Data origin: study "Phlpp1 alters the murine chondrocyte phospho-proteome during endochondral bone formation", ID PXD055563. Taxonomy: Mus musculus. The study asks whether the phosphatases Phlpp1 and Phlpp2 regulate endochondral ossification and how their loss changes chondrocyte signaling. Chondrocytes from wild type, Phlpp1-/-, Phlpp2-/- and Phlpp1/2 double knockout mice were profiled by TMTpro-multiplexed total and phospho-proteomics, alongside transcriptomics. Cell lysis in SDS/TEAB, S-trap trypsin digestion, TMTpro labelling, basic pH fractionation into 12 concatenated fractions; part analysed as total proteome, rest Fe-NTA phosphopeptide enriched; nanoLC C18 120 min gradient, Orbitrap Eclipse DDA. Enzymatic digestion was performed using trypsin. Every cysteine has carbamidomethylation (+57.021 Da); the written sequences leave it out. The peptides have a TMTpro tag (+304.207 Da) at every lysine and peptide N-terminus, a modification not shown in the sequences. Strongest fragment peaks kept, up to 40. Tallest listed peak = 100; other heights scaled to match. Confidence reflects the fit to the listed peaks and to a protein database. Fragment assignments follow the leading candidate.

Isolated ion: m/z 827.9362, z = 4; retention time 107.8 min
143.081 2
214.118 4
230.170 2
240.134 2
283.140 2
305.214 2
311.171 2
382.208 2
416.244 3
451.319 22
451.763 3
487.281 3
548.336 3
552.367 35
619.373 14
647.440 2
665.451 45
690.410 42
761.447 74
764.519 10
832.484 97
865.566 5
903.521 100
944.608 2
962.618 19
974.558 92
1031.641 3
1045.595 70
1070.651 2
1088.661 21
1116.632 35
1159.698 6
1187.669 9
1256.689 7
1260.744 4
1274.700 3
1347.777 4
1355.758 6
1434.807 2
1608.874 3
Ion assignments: 451.319: y_1, 552.367: y_2, 665.451: y_3, 764.519: y_4, 865.566: y_5, 962.618: y_6, 548.336: b_3, 619.373: b_4, 690.410: b_5, 761.447: b_6, 832.484: b_7, 903.521: b_8, 974.558: b_9, 1045.595: b_10, 1116.632: b_11, 1187.669: b_12, 1274.700: b_13, 647.440: y_3-H2O, 944.608: y_6-H2O, 1031.641: y_7-H3PO4, 1088.661: y_8-H3PO4, 1159.698: y_9-H3PO4, 1260.744: y_10-H3PO4, 1347.777: y_11-H3PO4, 1434.807: y_12-H3PO4, 1608.874: y_14-H3PO4, 1256.689: b_13-H2O, 1355.758: b_14-H2O, 143.081: int(AA), 214.118: int(AAA), 305.214: cleaved tag
Proposed peptides:
1) ATAAAAAAAAAASVASASSSSTAGS[Phospho]PTVLTK, very high
Modifications: phosphorylation on S25; Molecular formula: C124[13C]14H237N34[15N]4O52P; Intensity explained: 97%; Neutral mass: 3307.716 Da; Residues whose order the peaks leave open: A1-A3, V14-S25